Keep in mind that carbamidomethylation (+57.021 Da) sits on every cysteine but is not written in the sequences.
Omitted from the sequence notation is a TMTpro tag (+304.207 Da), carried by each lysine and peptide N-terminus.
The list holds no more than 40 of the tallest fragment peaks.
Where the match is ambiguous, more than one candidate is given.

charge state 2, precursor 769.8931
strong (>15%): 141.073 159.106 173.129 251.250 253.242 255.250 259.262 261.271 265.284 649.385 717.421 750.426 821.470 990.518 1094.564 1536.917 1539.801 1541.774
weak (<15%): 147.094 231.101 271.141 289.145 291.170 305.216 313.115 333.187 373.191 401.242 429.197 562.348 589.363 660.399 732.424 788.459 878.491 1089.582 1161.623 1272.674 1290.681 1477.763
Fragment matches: 589.36 -> b_3 +VNA | 660.40 -> b_4 +A | 717.42 -> b_5 +G | 788.46 -> b_6 +A | 990.52 -> b_8 +SD | 1089.58 -> b_9 +V | 305.22 -> whole tag
Potential peptides:
1) VNAAGASDVMSVN (highly likely)
Modifications: only the fixed ones; Theoretical neutral mass: 1537.7731 Da; Share of listed intensity explained: 9%; Bonds covered: 6 of 12; Peptide ends: one end was not made by the enzyme; Order not shown by the fragments: V1-A3, S7-D8, M10-N13

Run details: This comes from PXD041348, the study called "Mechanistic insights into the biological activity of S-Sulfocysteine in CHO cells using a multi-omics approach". Sample species: Cricetulus griseus. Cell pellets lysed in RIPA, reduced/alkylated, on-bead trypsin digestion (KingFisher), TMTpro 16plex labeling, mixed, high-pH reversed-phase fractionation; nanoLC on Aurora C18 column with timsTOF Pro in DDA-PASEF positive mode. Experimental condition: run type: fraction series; strain: CHO-K1 GS; material: cells; extract: tryptic peptides, high pH reversed-phase fraction; fraction: fraction 2. The protease here was trypsin. Instrument of acquisition: timsTOF Pro.